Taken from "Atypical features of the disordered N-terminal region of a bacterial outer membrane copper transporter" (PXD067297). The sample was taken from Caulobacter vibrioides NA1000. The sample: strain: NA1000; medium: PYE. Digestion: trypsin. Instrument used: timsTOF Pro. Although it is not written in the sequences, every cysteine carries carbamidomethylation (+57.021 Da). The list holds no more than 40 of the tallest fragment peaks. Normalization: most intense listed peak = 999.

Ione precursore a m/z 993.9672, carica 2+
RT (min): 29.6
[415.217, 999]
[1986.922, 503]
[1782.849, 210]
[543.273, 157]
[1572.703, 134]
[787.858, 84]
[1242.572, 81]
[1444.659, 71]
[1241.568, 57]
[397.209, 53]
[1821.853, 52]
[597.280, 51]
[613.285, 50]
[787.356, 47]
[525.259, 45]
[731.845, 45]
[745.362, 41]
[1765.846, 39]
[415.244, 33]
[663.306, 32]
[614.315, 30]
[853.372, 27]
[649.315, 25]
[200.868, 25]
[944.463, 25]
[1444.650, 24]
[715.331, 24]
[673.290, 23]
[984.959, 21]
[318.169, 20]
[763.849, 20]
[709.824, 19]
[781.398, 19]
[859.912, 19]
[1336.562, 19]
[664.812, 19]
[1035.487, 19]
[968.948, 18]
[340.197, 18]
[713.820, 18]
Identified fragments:
318.169 → y3
415.217 → y4
543.273 → y5
614.315 → y6
745.362 → y7
1444.650 → y14
1242.572 → b12
1444.659 → b14
1572.703 → b15
1782.849 → b17
397.209 → y4-H2O
525.259 → y5-H2O
597.280 → y6-NH3
763.849 → y15-NH3 2+
713.820 → b14-H2O 2+
1765.846 → b17-NH3
1821.853 → b18-H2O
984.959 → precursor-H2O 2+
1986.922 → precursor
Likeliest peptide: LVACVHGDTSTTMAQPLGE (confidence 0.90)
Matched intensity: 80% | Cleavages seen: 7 of 18 | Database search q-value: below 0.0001 | Protein: Serine-pyruvate aminotransferase (CCNA_02687, A0A0H3CB84) | Position in protein: 159-177 | Neutral mass: 1985.920 Da | Residues the ladder does not order: L1-V5, H6-T12, G18-E19